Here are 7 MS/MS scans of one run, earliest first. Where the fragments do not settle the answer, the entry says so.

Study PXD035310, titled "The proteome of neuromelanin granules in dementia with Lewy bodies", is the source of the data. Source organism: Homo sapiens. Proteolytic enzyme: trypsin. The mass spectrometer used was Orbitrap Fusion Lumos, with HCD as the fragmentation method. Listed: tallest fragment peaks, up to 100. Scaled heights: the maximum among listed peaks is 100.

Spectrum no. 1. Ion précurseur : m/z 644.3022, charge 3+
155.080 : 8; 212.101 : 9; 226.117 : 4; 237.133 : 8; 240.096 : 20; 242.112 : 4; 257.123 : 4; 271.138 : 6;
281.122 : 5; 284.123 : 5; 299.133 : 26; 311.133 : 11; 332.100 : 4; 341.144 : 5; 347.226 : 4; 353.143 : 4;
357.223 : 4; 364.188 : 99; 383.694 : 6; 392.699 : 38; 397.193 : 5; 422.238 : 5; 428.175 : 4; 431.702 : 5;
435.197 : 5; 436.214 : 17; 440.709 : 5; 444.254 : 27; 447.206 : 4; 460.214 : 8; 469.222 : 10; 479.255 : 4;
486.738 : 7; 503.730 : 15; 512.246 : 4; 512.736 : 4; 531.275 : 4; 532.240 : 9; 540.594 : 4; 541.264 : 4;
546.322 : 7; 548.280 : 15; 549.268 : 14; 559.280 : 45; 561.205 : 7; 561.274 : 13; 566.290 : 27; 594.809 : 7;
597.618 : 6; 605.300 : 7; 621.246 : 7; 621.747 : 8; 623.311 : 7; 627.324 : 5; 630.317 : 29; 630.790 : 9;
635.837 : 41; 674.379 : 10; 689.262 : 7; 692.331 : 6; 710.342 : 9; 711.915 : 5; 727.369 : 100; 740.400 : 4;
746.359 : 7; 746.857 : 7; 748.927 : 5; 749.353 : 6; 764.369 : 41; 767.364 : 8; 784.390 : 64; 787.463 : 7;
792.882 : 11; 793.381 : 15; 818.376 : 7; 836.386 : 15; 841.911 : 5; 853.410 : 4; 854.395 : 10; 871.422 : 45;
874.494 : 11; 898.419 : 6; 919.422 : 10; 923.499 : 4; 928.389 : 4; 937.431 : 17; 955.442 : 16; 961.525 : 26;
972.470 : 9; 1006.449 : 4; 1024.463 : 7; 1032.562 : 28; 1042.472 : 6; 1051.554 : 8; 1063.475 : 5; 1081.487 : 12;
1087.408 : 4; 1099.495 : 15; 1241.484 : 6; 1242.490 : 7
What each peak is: nothing assigned
Suggested sequence: no peptide assigned

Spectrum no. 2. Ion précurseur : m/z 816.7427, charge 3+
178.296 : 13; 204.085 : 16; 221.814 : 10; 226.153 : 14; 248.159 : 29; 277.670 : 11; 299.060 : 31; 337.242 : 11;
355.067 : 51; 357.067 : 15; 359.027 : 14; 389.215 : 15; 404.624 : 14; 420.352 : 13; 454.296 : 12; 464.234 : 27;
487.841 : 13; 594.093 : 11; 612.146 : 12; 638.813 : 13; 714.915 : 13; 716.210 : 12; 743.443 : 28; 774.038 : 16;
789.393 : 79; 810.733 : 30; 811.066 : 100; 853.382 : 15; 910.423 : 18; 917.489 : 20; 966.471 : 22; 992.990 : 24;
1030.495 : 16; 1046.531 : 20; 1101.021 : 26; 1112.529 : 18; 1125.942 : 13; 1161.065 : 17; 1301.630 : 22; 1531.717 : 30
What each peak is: y2 +TK at 248.159; y4 +SE at 464.234; y7 +PID at 789.393; y8 +K at 917.489; y9 +E at 1046.531; y11++ +ET at 638.813; y15++ at 853.382; y17++ +LI at 966.471; y18++ +Q at 1030.495; y20+++ +PY at 774.038; b2 +KP at 226.153; b3 +Y at 389.215; b6 +QLI at 743.443; b11 at 1301.630; b13 +TE at 1531.717; b17++ at 992.990; b19++ +SE at 1101.021; p-H2O+++ at 810.733; p-NH3+++ at 811.066
Suggested sequence: KPYQLIAQDN(+0.98)ETEKPIDSETK
Assignment confidence: highly likely
Competing matches: KPYQLIAQ(+0.98)DNETEKPIDSETK (less likely)
These differ only in where the modification sits.
Molecular formula: C106H170N26O40; Calculated mass: 2447.2068 Da; Precursor mass error: -0.2 ppm; Protein: Excitatory amino acid transporter 1 (SLC1A3, P43003); Protein's organism: Homo sapiens

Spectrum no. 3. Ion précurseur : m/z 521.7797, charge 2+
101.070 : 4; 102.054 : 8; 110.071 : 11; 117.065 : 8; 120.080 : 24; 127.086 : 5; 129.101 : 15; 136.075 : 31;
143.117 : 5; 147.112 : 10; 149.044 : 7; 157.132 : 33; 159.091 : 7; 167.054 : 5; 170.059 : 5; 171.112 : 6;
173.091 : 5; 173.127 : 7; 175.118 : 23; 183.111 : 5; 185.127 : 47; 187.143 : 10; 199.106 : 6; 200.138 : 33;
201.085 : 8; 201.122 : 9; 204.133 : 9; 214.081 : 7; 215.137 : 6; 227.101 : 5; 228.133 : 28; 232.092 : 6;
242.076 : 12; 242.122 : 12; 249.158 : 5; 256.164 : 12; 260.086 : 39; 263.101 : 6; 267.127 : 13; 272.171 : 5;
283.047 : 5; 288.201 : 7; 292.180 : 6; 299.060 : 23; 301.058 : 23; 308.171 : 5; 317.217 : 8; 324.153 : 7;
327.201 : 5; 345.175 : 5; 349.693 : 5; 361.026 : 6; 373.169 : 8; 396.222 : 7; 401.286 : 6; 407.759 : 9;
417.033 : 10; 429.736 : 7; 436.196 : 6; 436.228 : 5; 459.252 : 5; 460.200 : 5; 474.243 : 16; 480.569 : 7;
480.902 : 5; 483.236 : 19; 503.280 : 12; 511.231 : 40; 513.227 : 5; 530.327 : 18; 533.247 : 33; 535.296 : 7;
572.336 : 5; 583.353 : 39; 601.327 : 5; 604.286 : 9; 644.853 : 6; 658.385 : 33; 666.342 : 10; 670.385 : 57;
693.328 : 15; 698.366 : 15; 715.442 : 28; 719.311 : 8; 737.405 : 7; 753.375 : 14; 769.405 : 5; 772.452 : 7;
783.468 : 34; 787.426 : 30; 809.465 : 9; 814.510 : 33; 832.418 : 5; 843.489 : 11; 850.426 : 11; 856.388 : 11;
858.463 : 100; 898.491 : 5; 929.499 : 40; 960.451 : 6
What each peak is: y1 +R at 175.118; y2 +P at 272.171; y5 +PLT at 583.353; y5++ at 292.180; y6 +S at 670.385; y7 +I at 783.468; y8 +D at 898.491; b2 +(+57.02)-SD at 260.086; b3 +I at 373.169; b4 +S at 460.200; b2-H2O at 242.076; b7-H2O at 753.375; b8-H2O at 850.426; a1 at 117.065; a2 at 232.092; a3 at 345.175
Suggested sequence: (+57.02)-SDISPLTPR
Assignment confidence: more likely than not
Competing matches: SD(+57.02)ISPLTPR (less likely)
These differ only in where the modification sits.

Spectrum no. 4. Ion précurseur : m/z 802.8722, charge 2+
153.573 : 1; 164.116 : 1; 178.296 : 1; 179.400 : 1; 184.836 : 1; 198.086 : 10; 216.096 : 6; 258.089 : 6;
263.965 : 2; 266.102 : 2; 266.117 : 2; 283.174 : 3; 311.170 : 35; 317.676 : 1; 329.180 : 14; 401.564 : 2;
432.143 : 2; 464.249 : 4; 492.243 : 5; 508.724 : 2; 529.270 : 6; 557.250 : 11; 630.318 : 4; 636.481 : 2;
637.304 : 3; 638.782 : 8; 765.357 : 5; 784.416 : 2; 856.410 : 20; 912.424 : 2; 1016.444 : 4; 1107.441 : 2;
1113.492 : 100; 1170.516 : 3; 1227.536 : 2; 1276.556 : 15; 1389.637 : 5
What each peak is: y4 at 529.270; y5 +T at 630.318; y7 +PE at 856.410; y8 +C(+57.02) at 1016.444; y8++ at 508.724; y9 +P at 1113.492; y9++ at 557.250; y10 +Y at 1276.556; y10++ at 638.782; y11 +L at 1389.637; b2 +(+57.02)-AS at 216.096; b3 +L at 329.180; b4 +Y at 492.243; b2-H2O at 198.086; b3-H2O at 311.170; a4 at 464.249; int. PC(+57.02) at 258.089
Suggested sequence: (+57.02)-ASLYPC(+57.02)PETPQER
Assignment confidence: more likely than not

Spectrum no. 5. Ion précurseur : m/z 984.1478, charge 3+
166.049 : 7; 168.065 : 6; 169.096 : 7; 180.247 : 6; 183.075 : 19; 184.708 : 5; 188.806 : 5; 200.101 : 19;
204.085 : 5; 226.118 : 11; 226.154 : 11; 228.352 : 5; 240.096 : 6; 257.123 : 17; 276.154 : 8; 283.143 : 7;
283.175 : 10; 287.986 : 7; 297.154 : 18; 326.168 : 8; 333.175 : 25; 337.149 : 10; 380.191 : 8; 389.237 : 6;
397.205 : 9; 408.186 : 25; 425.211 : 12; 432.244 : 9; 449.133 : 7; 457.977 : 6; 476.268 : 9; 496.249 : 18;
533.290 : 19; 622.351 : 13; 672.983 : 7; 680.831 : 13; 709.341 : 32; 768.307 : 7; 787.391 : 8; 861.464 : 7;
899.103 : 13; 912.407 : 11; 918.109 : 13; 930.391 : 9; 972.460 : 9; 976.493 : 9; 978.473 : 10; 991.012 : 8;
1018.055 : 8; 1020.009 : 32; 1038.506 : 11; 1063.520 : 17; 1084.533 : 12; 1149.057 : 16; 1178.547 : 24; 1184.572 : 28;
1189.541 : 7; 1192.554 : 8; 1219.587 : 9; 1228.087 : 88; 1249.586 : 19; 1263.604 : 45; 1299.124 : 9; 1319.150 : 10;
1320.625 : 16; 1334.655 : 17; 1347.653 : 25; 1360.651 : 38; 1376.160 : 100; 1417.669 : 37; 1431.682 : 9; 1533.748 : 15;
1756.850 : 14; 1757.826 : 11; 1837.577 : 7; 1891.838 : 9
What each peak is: nothing assigned
Suggested sequence: not identified

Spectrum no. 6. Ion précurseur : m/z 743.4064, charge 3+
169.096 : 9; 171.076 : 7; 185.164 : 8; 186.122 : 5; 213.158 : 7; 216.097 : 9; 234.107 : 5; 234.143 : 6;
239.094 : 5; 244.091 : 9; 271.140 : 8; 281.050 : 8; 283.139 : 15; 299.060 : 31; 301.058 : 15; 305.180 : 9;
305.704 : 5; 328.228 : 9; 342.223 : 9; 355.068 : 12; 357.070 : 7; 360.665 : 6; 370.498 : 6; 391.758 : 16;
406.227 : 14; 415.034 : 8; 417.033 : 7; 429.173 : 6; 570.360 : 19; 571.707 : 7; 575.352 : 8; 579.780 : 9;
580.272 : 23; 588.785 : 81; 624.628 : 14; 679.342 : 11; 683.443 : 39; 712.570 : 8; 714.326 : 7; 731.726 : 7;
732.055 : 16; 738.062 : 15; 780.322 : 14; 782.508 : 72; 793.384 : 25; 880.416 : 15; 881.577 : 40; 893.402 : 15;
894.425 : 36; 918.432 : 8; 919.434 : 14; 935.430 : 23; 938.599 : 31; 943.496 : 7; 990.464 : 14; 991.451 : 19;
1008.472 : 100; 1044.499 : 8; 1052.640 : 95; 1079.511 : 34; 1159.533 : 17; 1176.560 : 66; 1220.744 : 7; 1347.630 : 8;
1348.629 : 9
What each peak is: y2 +SK at 234.143; y3 +A at 305.180; y4 +T at 406.227; y6 +C(+57.02)L at 679.342; y7 +N at 793.384; y8 +T at 894.425; y9 +N at 1008.472; y10 +A at 1079.511; y11 +P at 1176.560; y11++ at 588.785; y13 +GN at 1347.630; b5 at 570.360; b6 +I at 683.443; b6++ at 342.223; b7 +V at 782.508; b7++ at 391.758; b8 +V at 881.577; b9 +G at 938.599; b10 +N at 1052.640; b11++ +P at 575.352; y9-H2O at 990.464; y9-NH3 at 991.451; y11-NH3 at 1159.533; y11-H2O++ at 579.780; y11-NH3++ at 580.272; int. PA at 169.096; int. VI-CO at 185.164; int. VI at 213.158; int. NT at 216.097; int. VGN at 271.140; int. NPA at 283.139; y13 iso1 at 1348.629
Suggested sequence: KSVK(+27.99)VIVVGNPANTNC(+57.02)LTASK
Assignment confidence: about even
Competing matches: K(+27.99)SVKVIVVGNPANTNC(+57.02)LTASK (about even)
These differ only in where the modification sits.
Protein: Malate dehydrogenase, cytoplasmic (MDH1, P40925); Protein's organism: Homo sapiens

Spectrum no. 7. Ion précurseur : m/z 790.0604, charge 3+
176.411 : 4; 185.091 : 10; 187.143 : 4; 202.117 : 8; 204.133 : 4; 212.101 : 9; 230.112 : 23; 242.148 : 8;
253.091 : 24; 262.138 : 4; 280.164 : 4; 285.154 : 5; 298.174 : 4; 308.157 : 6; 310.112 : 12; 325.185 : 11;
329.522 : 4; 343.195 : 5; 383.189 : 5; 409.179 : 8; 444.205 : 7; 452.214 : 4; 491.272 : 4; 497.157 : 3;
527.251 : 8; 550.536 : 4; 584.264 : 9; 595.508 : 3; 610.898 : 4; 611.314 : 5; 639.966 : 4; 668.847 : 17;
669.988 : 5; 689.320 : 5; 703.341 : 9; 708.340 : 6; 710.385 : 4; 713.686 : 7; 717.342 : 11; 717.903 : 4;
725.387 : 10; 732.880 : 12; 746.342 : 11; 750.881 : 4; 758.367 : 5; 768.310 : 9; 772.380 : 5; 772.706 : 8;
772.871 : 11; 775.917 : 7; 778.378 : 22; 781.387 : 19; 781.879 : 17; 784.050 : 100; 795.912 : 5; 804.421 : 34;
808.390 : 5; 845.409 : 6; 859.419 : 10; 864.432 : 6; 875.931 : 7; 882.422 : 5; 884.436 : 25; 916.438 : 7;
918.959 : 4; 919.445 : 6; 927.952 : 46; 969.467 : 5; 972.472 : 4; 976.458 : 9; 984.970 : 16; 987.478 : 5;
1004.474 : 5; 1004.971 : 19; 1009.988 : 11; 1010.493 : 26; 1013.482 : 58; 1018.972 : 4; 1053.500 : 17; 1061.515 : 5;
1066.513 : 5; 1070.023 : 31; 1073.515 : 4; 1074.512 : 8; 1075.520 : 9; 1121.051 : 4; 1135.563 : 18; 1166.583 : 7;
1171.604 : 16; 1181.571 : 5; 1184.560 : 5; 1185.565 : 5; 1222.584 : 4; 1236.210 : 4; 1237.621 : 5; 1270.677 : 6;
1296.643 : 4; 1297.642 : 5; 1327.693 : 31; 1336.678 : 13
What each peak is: y2 +DK at 262.138; y6 at 689.320; y8 +AV at 859.419; y9 +H(+57.02) at 1053.500; y9++ at 527.251; y10 +I at 1166.583; y12 +GL at 1336.678; y12++ at 668.847; y13++ +I at 725.387; y14++ +T at 775.917; y15++ +G at 804.421; y16++ +C(+57.02) at 884.436; y17++ +S at 927.952; y18++ +N at 984.970; y19++ +G at 1013.482; y20++ +I at 1070.023; y20+++ at 713.686; b2 +QT at 230.112; b3 +I at 343.195; y15-NH3++ at 795.912; y16-NH3++ at 875.931; y17-NH3++ at 919.445; y18-NH3++ at 976.458; y19-H2O++ at 1004.474; y19-NH3++ at 1004.971; y20-NH3++ at 1061.515; b2-H2O at 212.101; b3-H2O at 325.185; b4-NH3 at 383.189; b6-NH3 at 584.264; b12-H2O at 1184.560; b13-H2O at 1297.642; b15-H2O++ at 781.879; a2 at 202.117; p-H2O+++ at 784.050; int. AVA at 242.148; int. IGN at 285.154; b12-H2O iso1 at 1185.565
Suggested sequence: QTIGNSC(+57.02)GTIGLIH(+57.02)AVANNQDK
Assignment confidence: about even
Competing matches: QTIGNSC(+57.02)GTIGLIHAVANNQD(+57.02)K (less likely); QTIGNSC(+57.02)GTIGLIHAVANNQDK(+57.02) (less likely)
These differ only in where the modification sits.